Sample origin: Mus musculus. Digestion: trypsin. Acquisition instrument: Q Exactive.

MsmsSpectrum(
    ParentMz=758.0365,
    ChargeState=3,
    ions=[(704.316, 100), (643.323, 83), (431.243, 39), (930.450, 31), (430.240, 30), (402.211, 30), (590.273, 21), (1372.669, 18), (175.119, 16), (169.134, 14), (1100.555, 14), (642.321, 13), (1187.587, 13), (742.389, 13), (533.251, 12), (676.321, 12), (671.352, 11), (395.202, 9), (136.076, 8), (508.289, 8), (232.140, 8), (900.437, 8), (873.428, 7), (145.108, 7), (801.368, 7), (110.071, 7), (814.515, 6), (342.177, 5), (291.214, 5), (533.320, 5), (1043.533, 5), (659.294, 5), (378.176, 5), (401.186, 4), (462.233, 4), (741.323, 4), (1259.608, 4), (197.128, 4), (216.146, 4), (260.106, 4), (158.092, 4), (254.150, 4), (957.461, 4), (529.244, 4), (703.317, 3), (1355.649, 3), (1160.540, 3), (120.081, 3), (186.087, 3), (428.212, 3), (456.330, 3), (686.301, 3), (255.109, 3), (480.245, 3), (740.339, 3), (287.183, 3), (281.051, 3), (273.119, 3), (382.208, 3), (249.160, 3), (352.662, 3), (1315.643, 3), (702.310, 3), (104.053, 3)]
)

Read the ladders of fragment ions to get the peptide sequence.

In neutral form, the 3+ precursor at m/z 758.0365 has a mass of 2271.088 Da.

The y ions, taken from the C-terminus, build up from water plus a proton (19.018):
y1 175.119: +156.101 = R
y2 232.140: +57.021 = G
y3 395.202: +163.062 = Y
y4 508.289: +113.087 = L/I
y5 671.352: +163.063 = Y
y6 742.389: +71.037 = A
y7 873.428: +131.039 = M
y8 930.450: +57.022 = G
y9 1043.533: +113.083 = L/I
y10 1100.555: +57.022 = G
y11 1187.587: +87.032 = S
y12 1315.643: +128.056 = Q
y13 1372.669: +57.026 = G
MH+ minus the last y ion: 899.43 = a stretch that the mass alone does not identify

b ladder (N-terminus first), start = proton (1.007):
b1 216.146: +215.139 = A with the terminal +144.10
b2 287.183: +71.037 = A
b3 402.211: +115.028 = D
b4 533.251: +131.040 = M
b5 590.273: +57.022 = G
b6 704.316: +114.043 = N
b7 801.368: +97.052 = P
b8 900.437: +99.069 = V
b9 957.461: +57.024 = G

Spectrum assigned to (itraq4)-AADMGNPVGQSGLGMAYLYGR (calc. 2271.090 Da). These steps cannot tell L from I.

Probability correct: 99%
Fragment annotation:
- 104.053: imm. M
- 136.076: imm. Y
- 145.108: whole tag
- 158.092: y1-NH3
- 169.134: internal PV-CO
- 175.119: y1
- 186.087: internal GQ
- 197.128: internal PV
- 216.146: b1
- 232.140: y2
- 254.150: internal PVG
- 255.109: internal GQS-H2O
- 260.106: internal GMA
- 273.119: internal GQS
- 287.183: b2
- 378.176: y3-NH3
- 382.208: internal PVGQ
- 395.202: y3
- 402.211: b3
- 508.289: y4
- 533.251: b4
- 590.273: b5
- 671.352: y5
- 676.321: a6
- 686.301: b6-H2O
- 704.316: b6
- 742.389: y6
- 801.368: b7
- 873.428: y7
- 900.437: b8
- 930.450: y8
- 957.461: b9
- 1043.533: y9
- 1100.555: y10
- 1187.587: y11
- 1315.643: y12
- 1355.649: y13-NH3
- 1372.669: y13